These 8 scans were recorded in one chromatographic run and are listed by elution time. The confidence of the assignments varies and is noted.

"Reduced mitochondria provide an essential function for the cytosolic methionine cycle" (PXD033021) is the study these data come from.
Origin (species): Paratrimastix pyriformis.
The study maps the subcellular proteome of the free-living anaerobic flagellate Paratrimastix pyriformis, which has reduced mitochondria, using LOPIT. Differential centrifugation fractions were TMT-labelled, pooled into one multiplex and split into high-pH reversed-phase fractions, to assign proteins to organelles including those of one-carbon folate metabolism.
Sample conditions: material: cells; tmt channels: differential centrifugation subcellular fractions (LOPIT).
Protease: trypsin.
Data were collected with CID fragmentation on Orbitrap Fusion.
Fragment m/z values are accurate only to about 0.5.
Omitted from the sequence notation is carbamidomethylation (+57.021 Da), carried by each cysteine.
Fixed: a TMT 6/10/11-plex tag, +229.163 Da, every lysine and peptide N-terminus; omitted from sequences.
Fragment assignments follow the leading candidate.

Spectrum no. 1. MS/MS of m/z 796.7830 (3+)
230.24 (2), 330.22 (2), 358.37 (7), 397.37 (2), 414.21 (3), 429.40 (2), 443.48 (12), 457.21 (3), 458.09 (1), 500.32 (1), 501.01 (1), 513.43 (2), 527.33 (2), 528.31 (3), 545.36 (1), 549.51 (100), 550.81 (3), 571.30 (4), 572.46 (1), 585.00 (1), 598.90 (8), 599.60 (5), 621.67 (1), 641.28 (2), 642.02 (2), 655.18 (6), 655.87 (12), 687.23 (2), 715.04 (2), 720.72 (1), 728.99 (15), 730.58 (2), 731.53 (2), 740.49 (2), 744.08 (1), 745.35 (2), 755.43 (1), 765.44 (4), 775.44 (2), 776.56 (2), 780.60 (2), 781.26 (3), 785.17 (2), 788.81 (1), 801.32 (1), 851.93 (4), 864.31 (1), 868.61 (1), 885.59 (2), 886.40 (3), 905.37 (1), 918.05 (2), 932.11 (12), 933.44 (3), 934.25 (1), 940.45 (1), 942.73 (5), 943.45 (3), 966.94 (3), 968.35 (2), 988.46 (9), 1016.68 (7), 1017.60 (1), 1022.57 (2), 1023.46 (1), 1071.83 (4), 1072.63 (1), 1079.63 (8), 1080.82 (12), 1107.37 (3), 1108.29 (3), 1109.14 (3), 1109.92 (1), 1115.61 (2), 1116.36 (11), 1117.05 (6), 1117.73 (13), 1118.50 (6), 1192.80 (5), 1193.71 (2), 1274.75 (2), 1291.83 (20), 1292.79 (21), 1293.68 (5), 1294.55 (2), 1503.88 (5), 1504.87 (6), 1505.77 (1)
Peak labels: 1079.63 -> y9, 1192.80 -> y10 +I, 1291.83 -> y11 +V, 1503.88 -> y13 +PD, 966.94 -> y15^2 +AK, 358.37 -> b1 +Q, 528.31 -> b3 +VA, 443.48 -> b4^2 +K, 549.51 -> b6^2 +PD, 598.90 -> b7^2 +V, 655.87 -> b8^2 +I, 728.99 -> b9^2 +F, 988.46 -> b13^2, 397.37 -> y4-NH3, 1080.82 -> b6-NH3, 429.40 -> a2, 1193.71 -> y10+i
Peptide call: QVAKPDVIFMNCLPAAR, probability 0.99
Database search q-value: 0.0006 | Protein match: ornithine carbamoyltransferase (PAPYR_1385, A0ABQ8UXT3) | Organism: Paratrimastix pyriformis | Order not shown by the fragments: P5-D6, M10-L13, P14-R17

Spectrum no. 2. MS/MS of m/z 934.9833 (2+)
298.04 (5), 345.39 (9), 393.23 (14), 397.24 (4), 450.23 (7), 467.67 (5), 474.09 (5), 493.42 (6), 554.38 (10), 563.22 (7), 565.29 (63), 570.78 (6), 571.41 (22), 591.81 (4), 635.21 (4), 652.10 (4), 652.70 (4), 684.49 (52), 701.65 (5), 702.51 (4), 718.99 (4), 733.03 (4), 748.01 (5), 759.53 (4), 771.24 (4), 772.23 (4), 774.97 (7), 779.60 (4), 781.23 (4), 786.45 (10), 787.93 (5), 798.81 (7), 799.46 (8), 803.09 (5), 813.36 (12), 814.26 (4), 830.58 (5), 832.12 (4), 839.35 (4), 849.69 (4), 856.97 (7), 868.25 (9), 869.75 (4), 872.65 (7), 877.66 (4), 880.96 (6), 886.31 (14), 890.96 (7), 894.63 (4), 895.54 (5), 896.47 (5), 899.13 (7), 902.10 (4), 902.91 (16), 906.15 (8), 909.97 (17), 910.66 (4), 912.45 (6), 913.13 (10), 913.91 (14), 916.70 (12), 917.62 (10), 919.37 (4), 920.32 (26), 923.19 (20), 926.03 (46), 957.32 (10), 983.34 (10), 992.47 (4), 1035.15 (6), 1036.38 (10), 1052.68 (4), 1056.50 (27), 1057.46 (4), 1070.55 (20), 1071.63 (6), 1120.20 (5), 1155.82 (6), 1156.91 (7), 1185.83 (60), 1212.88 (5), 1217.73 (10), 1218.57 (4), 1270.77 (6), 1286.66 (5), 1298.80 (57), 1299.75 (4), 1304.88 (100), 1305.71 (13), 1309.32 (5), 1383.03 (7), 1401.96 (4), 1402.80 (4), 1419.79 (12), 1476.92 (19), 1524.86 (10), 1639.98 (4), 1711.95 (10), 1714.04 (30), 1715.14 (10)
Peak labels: 345.39 -> y3 +AVR, 571.41 -> y5 +PE, 684.49 -> y6 +I, 813.36 -> y7 +E, 912.45 -> y8 +V, 983.34 -> y9 +A, 1070.55 -> y10 +S, 1217.73 -> y11 +F, 1304.88 -> y12 +S, 1419.79 -> y13 +D, 1476.92 -> y14 +G, 393.23 -> b1 +Y, 450.23 -> b2 +G, 565.29 -> b3 +D, 799.46 -> b5 +SF, 886.31 -> b6 +S, 957.32 -> b7 +A, 1056.50 -> b8 +V, 1185.83 -> b9 +E, 1298.80 -> b10 +I, 1524.86 -> b12 +PE, 554.38 -> y5-NH3, 894.63 -> y8-H2O, 895.54 -> y8-NH3, 1052.68 -> y10-H2O, 1286.66 -> y12-H2O, 926.03 -> parent-H2O^2, 814.26 -> y7+i, 1057.46 -> b8+i, 1071.63 -> y10+i, 1218.57 -> y11+i, 1299.75 -> b10+i, 1305.71 -> y12+i
Peptide call: YGDSFSAVEIPEAVR, probability 0.99
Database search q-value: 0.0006 | Protein match: Beta-alanine synthase (PAPYR_7641, A0ABQ8UCJ0) | Organism: Paratrimastix pyriformis | Order not shown by the fragments: P11-E12, A13-R15

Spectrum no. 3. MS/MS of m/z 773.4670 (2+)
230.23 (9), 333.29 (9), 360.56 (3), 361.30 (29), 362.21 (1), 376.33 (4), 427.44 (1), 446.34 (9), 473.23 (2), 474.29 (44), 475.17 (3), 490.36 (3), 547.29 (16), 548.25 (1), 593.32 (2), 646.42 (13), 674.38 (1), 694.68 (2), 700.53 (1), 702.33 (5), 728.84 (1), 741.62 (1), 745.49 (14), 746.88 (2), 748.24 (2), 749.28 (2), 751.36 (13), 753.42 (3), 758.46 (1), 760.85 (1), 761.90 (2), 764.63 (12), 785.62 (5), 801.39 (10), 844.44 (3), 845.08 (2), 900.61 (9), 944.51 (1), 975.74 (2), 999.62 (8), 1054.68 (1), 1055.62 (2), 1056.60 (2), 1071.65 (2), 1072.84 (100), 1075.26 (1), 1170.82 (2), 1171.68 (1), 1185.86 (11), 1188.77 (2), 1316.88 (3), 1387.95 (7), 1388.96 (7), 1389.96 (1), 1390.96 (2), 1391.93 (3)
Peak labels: 376.33 -> y1 +K, 490.36 -> y2 +N, 547.29 -> y3 +G, 646.42 -> y4 +V, 745.49 -> y5 +V, 844.44 -> y6 +V, 975.74 -> y7 +M, 1072.84 -> y8 +P, 1185.86 -> y9 +I, 361.30 -> b1 +M, 474.29 -> b2 +I, 702.33 -> b4 +PM, 801.39 -> b5 +V, 900.61 -> b6 +V, 999.62 -> b7 +V, 1056.60 -> b8 +G, 1170.82 -> b9 +N, 333.29 -> a1, 446.34 -> a2, 764.63 -> parent-H2O^2, 362.21 -> b1+i, 475.17 -> b2+i, 548.25 -> y3+i, 1171.68 -> b9+i
Peptide call: MIPMVVVGNK, probability 0.99
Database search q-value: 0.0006 | Protein match: Ras-related protein Rap-1 (PAPYR_7758, A0ABQ8UHZ1) | Organism: Paratrimastix pyriformis | Order not shown by the fragments: none

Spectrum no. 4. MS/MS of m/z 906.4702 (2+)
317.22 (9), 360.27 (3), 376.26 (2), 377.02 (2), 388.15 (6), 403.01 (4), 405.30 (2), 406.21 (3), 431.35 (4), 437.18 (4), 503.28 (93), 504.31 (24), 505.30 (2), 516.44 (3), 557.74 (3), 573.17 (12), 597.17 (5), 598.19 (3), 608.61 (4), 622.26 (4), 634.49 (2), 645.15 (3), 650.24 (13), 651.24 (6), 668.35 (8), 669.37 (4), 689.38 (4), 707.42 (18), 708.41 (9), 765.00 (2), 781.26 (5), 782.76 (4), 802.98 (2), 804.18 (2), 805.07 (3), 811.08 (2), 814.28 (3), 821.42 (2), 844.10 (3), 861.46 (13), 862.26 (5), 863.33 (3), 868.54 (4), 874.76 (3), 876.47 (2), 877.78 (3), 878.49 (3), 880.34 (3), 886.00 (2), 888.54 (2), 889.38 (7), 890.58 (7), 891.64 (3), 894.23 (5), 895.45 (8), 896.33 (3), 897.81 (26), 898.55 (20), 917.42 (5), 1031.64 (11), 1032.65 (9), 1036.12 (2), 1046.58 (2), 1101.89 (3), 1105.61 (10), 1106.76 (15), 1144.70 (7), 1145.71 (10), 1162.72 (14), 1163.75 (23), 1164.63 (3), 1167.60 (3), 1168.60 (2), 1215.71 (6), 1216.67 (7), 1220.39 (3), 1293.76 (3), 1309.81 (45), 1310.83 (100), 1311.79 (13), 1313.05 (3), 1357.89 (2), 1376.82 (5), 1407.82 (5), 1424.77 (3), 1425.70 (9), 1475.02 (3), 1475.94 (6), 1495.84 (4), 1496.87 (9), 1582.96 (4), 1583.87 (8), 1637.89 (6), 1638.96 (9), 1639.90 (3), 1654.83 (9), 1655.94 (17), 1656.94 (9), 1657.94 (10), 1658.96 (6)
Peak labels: 437.18 -> y3 +VYR, 668.35 -> y5 +AC, 895.45 -> y7 +NL, 1105.61 -> y9 +PL, 1162.72 -> y10 +G, 1309.81 -> y11 +F, 1424.77 -> y12 +D, 1495.84 -> y13 +A, 317.22 -> b1 +S, 503.28 -> b3 +AD, 650.24 -> b4 +F, 707.42 -> b5 +G, 1031.64 -> b8 +PLN, 1144.70 -> b9 +L, 1215.71 -> b10 +A, 1637.89 -> b13 +CVY, 878.49 -> y7-NH3, 1145.71 -> y10-NH3, 689.38 -> b5-H2O, 360.27 -> a2, 897.81 -> parent-H2O^2, 504.31 -> b3+i, 669.37 -> y5+i, 708.41 -> b5+i, 896.33 -> y7+i
Peptide call: SADFGPLNLACVYR, probability 0.99
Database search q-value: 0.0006 | Protein match: protein-tyrosine-phosphatase (PAPYR_5070, A0ABQ8UNW3) | Organism: Paratrimastix pyriformis | Order not shown by the fragments: P6-L7, V12-Y13

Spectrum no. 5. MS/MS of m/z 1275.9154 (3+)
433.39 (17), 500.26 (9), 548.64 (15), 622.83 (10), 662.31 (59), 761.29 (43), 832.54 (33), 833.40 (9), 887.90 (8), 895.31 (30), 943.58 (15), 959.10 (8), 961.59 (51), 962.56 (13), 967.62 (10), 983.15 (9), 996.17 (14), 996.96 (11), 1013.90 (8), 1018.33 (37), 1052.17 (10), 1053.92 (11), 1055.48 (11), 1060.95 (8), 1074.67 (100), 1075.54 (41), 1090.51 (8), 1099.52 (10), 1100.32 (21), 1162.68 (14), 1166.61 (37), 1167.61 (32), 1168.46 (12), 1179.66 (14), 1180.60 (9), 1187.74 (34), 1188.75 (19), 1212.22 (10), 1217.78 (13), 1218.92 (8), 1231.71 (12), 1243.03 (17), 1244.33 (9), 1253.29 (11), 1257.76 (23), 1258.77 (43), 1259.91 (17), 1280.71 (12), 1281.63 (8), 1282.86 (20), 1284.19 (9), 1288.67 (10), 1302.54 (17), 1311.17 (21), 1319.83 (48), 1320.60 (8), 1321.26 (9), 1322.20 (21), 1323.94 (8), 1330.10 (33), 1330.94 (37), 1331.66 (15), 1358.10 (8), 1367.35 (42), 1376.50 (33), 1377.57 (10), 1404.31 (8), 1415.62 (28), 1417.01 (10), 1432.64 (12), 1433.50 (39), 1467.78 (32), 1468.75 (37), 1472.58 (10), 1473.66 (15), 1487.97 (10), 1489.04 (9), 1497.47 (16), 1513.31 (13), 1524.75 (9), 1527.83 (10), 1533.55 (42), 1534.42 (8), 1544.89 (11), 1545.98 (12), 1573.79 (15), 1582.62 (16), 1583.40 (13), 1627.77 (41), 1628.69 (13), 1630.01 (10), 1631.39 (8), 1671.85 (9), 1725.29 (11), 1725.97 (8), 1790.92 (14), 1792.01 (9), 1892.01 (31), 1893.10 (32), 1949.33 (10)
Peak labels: 433.39 -> y2 +GK, 662.31 -> y4 +ND, 832.54 -> y6 +AV, 961.59 -> y7 +E, 1074.67 -> y8 +I, 1187.74 -> y9 +I, 1258.77 -> y10 +A, 1544.89 -> y14, 967.62 -> y18^2, 1018.33 -> y19^2 +T, 1099.52 -> y20^2 +Y, 1179.66 -> y21^2 +C, 1330.10 -> y23^2 +DW, 1545.98 -> y27^2, 895.31 -> b5, 1166.61 -> b8 +TGL, 1467.78 -> b10 +DW, 1627.77 -> b11 +C, 1790.92 -> b12 +Y, 1060.95 -> b16^2, 1284.19 -> b21^2, 1319.83 -> b22^2 +A, 1376.50 -> b23^2 +I, 1432.64 -> b24^2 +I, 1497.47 -> b25^2 +E, 943.58 -> y7-H2O, 1052.17 -> b16-H2O^2, 1367.35 -> b23-H2O^2, 833.40 -> y6+i, 962.56 -> y7+i, 1075.54 -> y8+i, 1167.61 -> b8+i, 1188.75 -> y9+i, 1259.91 -> y10+i, 1468.75 -> b10+i, 1628.69 -> b11+i, 1792.01 -> b12+i
Peptide call: ETM[Oxidation]QCTGLDWCYTGGDCAGSAAIIEAVNDGK via the M+1 peak, probability 0.90
Protein match: dihydropyrimidine dehydrogenase (NADP(+)) (PAPYR_2780, A0ABQ8UP25) | Organism: Paratrimastix pyriformis | Order not shown by the fragments: E1-Q4, T6-L8, D9-W10, G14-D16, A18-A21, A26-V27, N28-D29, G30-K31

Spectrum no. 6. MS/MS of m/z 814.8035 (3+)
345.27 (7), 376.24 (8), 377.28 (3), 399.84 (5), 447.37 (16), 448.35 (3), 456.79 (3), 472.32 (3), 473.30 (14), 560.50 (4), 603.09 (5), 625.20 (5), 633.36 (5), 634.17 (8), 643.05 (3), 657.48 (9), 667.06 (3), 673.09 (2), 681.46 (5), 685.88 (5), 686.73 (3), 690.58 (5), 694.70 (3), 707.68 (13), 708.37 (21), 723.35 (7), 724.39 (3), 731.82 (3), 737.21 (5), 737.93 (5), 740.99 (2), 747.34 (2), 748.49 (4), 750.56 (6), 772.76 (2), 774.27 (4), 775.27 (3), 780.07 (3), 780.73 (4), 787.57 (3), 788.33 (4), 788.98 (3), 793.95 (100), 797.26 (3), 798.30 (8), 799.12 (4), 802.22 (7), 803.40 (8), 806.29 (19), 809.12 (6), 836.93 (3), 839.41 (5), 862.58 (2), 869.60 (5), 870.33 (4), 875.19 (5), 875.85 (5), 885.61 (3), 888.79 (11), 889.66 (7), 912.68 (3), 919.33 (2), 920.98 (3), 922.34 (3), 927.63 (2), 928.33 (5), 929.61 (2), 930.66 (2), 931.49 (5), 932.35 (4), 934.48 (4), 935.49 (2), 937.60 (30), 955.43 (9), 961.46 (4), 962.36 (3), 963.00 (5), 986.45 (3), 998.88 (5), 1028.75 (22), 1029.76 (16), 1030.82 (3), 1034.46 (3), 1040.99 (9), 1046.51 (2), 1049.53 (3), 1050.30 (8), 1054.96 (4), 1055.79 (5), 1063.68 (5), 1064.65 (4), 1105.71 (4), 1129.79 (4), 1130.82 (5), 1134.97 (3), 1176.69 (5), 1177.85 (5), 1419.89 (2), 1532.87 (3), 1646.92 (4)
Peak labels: 376.24 -> y1 +K, 447.37 -> y2 +A, 560.50 -> y3 +L, 931.49 -> y6 +EEL, 1028.75 -> y7 +P, 1129.79 -> y8 +T, 690.58 -> y10^2 +LH, 345.27 -> b1 +N[Deamidated], 934.48 -> b6, 1063.68 -> b7 +E, 1176.69 -> b8 +L, 657.48 -> b9^2 +H, 708.37 -> b10^2 +T, 1040.99 -> y16-H2O^2 or y16-NH3^2, 448.35 -> y2+i, 932.35 -> y6+i, 935.49 -> b6+i, 1029.76 -> y7+i
Peptide call: N[Deamidated]LITVYELHTPEELLAK, probability 0.95
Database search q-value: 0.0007 | Protein match: Glucosamine-6-phosphate deaminase (PAPYR_5649, A0ABQ8UHG3) | Organism: Paratrimastix pyriformis | Order not shown by the fragments: L2-Y6, E12-L14

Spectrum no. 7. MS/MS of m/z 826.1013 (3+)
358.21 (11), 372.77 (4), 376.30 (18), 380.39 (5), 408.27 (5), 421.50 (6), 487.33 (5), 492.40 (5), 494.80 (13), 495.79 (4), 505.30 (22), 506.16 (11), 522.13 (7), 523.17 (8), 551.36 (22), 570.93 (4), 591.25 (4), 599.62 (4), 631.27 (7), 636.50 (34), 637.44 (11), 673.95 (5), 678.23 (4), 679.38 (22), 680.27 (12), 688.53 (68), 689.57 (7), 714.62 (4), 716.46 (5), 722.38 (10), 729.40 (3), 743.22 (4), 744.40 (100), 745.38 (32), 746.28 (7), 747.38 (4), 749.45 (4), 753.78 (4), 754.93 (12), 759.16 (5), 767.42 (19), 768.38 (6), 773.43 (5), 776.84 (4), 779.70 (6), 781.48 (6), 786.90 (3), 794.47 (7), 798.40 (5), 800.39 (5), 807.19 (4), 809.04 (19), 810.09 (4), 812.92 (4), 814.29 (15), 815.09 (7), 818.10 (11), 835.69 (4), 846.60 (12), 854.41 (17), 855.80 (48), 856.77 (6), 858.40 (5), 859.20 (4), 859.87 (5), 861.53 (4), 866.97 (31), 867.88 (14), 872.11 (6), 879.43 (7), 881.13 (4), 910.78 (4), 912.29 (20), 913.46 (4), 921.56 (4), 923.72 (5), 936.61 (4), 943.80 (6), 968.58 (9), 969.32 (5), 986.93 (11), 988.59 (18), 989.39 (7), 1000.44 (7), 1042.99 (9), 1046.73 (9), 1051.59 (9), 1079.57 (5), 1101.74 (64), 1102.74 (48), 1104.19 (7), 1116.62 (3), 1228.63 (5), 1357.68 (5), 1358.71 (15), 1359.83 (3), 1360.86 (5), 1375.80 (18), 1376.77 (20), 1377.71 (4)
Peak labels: 376.30 -> y1 +K, 505.30 -> y2 +E, 636.50 -> y3 +M, 767.42 -> y4 +M, 854.41 -> y5 +S, 968.58 -> y6 +N, 1375.80 -> y9 +PFY, 688.53 -> y9^2, 866.97 -> y12^2 +PFL, 744.40 -> b5, 988.59 -> b7 +PF, 494.80 -> b7^2, 1101.74 -> b8 +L, 551.36 -> b8^2, 754.93 -> b11^2 +PFY, 855.80 -> b13^2 +NS, 986.93 -> b15^2 +MM, 358.21 -> y1-H2O, 487.33 -> y2-H2O, 749.45 -> y4-H2O, 679.38 -> y9-H2O^2, 846.60 -> b13-H2O^2, 637.44 -> y3+i, 745.38 -> b5+i, 768.38 -> y4+i, 1102.74 -> b8+i
Peptide call: AAQMIPFLPFYNSMMEK, probability 0.99
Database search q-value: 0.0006 | Protein match: Reticulon-like protein (PAPYR_1995, A0ABQ8UQI9) | Organism: Paratrimastix pyriformis | Order not shown by the fragments: A1-I5, P6-F7, P9-Y11

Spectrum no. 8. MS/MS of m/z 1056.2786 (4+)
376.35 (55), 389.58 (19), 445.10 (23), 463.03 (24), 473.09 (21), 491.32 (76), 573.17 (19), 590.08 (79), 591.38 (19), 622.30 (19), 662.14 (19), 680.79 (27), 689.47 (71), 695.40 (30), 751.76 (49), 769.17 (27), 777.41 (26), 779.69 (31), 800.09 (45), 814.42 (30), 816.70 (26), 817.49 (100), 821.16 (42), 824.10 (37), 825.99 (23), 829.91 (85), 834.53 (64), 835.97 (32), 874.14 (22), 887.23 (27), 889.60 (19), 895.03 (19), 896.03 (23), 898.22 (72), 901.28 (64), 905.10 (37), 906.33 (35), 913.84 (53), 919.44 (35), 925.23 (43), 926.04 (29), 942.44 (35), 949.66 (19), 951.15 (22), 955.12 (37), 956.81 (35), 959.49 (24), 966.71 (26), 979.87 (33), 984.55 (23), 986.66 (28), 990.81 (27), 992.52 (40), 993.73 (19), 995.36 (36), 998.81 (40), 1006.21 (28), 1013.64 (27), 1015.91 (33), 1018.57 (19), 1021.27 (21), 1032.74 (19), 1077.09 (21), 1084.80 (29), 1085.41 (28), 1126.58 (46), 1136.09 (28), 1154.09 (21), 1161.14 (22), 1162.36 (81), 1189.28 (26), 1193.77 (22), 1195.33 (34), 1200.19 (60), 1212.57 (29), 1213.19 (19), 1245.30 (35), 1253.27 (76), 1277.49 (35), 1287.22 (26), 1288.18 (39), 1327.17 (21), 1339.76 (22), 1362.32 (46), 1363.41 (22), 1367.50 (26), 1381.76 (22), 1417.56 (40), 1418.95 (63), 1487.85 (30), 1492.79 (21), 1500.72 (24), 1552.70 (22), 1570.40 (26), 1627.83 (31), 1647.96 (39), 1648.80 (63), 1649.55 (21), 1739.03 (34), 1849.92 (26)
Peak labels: 376.35 -> y1 +K, 689.47 -> y4 +VVD, 817.49 -> y5 +Q, 1552.70 -> y11, 622.30 -> b3 +TCM, 834.53 -> b5 +LV, 1500.72 -> b11, 1647.96 -> b12 +F, 1212.57 -> b19^2, 1013.64 -> y7-H2O, 491.32 -> y2 or b2
Peptide call: TCMLVSYTSNNFPTEYLATVFDNYETLQVVDK via the M+1 peak, probability 0.75 or TCMLVSYTSNNFPTEYLATVFDN[Deamidated]YETLQVVDK, probability 0.05